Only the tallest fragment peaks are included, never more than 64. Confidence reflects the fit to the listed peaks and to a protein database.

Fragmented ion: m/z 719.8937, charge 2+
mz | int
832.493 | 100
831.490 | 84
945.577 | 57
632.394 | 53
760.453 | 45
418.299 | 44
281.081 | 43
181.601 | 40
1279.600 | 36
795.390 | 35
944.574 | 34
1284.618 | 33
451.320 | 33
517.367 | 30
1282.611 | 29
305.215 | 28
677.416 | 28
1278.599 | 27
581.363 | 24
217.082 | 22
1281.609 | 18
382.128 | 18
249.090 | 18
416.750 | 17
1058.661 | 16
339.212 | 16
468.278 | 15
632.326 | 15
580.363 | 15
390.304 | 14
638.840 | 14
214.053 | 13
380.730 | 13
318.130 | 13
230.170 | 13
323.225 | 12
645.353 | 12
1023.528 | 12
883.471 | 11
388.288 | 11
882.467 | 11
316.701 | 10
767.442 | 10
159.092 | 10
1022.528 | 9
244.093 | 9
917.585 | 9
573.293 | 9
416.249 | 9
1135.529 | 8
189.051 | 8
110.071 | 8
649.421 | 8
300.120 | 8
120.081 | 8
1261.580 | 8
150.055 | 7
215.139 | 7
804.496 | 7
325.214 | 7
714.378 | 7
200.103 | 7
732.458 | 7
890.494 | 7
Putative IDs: {"[TMTpro]-LVDQALLTM[Oxidation]D": "99%"}
Modified residues: a TMTpro tag on the N-terminus and oxidation on M9
Molecular formula: C56[13C]7H108N12[15N]2O21S
Calculated mass: 1437.7710 Da
Precursor error: +1.3 ppm
Share of listed intensity explained: 33%
Bond coverage: 8 of 9
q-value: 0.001
Protein: Myc box-dependent-interacting protein 1 (Bin1, O08539)
Residues: 118-127
Species: Mus musculus
Precursor neutral mass: 1437.773 Da
What each peak is:
y2 +M[Oxidation]D	281.081
y3 +T	382.128
b1 +[TMTpro]-L	418.299
b2 +V	517.367
b3 +D	632.394
b4 +Q	760.453
b5 +A	831.490
b6 +L	944.574
y2-CH4SO	217.082
y3-CH4SO	318.130
a1	390.304
a4	732.458
intact tag	305.215

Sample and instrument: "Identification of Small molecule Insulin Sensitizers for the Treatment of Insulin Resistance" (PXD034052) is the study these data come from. Sample: Mus musculus. Recorded for this sample: multiplex: pooled TMTpro-16plex channels of mixed experimental conditions. Protease used: trypsin. The fragmentation method was HCD, and the measurements were made on Orbitrap Eclipse.